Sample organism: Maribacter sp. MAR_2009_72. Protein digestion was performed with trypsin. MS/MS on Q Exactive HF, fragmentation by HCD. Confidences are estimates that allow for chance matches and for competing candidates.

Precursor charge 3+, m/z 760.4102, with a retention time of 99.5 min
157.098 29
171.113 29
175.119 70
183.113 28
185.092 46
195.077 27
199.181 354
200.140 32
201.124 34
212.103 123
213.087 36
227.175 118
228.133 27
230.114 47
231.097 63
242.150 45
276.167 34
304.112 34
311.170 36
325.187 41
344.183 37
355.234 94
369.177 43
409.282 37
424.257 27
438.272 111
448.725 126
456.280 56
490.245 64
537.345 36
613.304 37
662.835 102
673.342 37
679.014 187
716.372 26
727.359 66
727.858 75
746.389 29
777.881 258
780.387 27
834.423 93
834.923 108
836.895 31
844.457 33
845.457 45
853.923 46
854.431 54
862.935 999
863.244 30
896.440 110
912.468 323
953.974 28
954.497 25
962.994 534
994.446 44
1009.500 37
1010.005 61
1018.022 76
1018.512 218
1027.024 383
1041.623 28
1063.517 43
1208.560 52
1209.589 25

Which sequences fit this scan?
1. LIQTVGLTEVTIDYSRPSMR (0.99)

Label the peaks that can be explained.
862.935 is y15++; 962.994 is y17++; 1027.024 is y18++; 199.181 is a2; 912.468 is y16++; 777.881 is y13++; 1018.512 is y18-NH3++; 448.725 is y7++; 212.103 is int QT-H2O; 227.175 is b2; 438.272 is b4-H2O; 896.440 is y7; 834.923 is y14++ isotope; 662.835 is y11++; 355.234 is b3; 834.423 is y14++; 1018.022 is y18-H2O++; 727.858 is y12++ isotope; 175.119 is y1; 727.359 is y12++; 490.245 is y4; 231.097 is int TE; 456.280 is b4; 854.431 is y15-H2O++ isotope; 230.114 is int QT; 853.923 is y15-H2O++; 185.092 is int PS; 242.150 is int IQ; 994.446 is y8-NH3; 613.304 is y10++; 344.183 is int LTE; 213.087 is int TE-H2O; 201.124 is int TV; 157.098 is int VG; 171.113 is int GL; 183.113 is int TV-H2O

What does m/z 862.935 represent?
Ion y15++ is the peak at m/z 862.935: the last 15 residues (GLTEVTIDYSRPSMR), charge 2+.

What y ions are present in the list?
y1, y4, y7, y10, y11, y12, y13, y14, y15, y16, y17 and y18.